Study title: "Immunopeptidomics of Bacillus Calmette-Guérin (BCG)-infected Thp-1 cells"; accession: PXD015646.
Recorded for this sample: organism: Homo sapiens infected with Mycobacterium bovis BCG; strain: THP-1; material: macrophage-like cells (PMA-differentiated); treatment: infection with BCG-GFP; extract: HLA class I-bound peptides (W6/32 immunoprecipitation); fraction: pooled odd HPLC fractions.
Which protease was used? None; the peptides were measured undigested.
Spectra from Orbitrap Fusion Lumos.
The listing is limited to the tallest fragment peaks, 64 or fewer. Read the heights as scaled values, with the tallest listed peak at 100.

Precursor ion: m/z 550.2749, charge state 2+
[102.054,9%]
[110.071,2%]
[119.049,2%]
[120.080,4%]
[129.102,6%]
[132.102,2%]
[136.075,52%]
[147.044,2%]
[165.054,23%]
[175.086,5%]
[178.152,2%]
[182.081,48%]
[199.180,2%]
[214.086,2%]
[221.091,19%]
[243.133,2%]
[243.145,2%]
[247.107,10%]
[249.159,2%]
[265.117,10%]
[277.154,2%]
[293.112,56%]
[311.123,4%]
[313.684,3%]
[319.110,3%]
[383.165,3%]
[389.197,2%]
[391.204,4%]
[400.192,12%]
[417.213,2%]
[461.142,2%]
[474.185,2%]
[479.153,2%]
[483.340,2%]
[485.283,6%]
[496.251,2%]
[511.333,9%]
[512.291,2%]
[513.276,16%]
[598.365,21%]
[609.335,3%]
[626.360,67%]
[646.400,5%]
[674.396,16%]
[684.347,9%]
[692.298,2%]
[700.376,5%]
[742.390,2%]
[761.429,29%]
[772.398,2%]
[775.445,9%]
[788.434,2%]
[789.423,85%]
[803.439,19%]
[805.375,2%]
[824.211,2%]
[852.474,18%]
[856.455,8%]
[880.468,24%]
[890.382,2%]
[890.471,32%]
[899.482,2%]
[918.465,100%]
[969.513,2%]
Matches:
- DQRILYEY (99%)
PTMs: none; Chemical formula: C50H74N12O16; Theoretical neutral mass: 1098.5346 Da; Precursor error: +0.6 ppm; Neutral mass: 1098.535 Da; Residues the ladder does not order: D1-Q2
Ion assignments:
mz,ion
182.081,y1
311.123,y2
474.185,y3
856.455,y6
400.192,b3
513.276,b4
626.360,b5
313.684,b5(2+)
789.423,b6
918.465,b7
293.112,y2-H2O
383.165,b3-NH3
496.251,b4-NH3
609.335,b5-NH3
772.398,b6-NH3
485.283,a4
598.365,a5
761.429,a6
890.471,a7
249.159,internal LY-CO
277.154,internal LY
511.333,internal QRIL
102.054,immonium E
136.075,immonium Y